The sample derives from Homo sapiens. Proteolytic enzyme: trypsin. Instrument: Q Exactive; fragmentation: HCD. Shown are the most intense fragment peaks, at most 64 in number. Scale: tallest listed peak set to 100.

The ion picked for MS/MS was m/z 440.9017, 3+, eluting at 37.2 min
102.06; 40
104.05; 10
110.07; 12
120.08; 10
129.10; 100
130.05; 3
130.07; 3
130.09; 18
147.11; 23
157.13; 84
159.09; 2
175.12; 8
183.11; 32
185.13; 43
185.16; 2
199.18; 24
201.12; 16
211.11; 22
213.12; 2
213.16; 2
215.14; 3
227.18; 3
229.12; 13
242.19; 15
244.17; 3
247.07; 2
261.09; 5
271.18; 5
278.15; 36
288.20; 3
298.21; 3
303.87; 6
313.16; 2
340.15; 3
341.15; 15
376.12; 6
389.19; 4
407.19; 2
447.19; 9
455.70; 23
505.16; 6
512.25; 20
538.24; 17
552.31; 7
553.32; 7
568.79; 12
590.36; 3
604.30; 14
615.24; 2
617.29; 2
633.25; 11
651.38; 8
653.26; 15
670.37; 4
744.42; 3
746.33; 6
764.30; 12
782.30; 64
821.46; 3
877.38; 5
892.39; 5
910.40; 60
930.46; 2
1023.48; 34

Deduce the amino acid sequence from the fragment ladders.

Neutral precursor mass: 1319.683 Da, from m/z 440.9017 at charge 3+.

We read the y series from the C-terminus, starting from water plus a proton (19.018):
y1 147.11: +128.09 = K
y2 278.15: +131.04 = M
y3 407.19: +129.04 = E
y4 538.24: +131.05 = M
y5 653.26: +115.02 = D
y6 782.30: +129.04 = E
y7 910.40: +128.10 = K
y8 1023.48: +113.08 = L/I
Remaining mass between the last y ion and MH+: 297.21 = residues not identified by this step

b ions read from the N-terminal end; the starting point is a proton (1.007):
b2 185.13: +184.12 = perhaps A + L/I (order unknown)
b3 298.21: +113.08 = L/I

That gives <gap 184.12>LLKEDMEMK; these steps do not settle the rest. L is written for L/I.

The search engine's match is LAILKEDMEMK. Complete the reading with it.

LA weighs 184.121, for the gap of 184.12.
Whole peptide: calculated 1319.683 Da, measured 1319.683.

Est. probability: 99%
Fragment matches: 102.06 [imm. E], 104.05 [imm. M], 129.10 [y1-H2O], 130.09 [y1-NH3], 147.11 [y1], 157.13 [a2], 185.13 [b2], 199.18 [internal-IL-CO], 227.18 [internal-IL], 242.19 [internal-LK], 247.07 [internal-DM], 261.09 [internal-ME], 278.15 [y2], 298.21 [b3], 376.12 [internal-EDM], 389.19 [y3-H2O], 407.19 [y3], 447.19 [y7-NH3++], 455.70 [y7++], 505.16 [internal-EDME], 512.25 [y8++], 538.24 [y4], 568.79 [y9++], 604.30 [y10++], 653.26 [y5], 764.30 [y6-H2O], 782.30 [y6], 892.39 [y7-H2O], 910.40 [y7], 1023.48 [y8]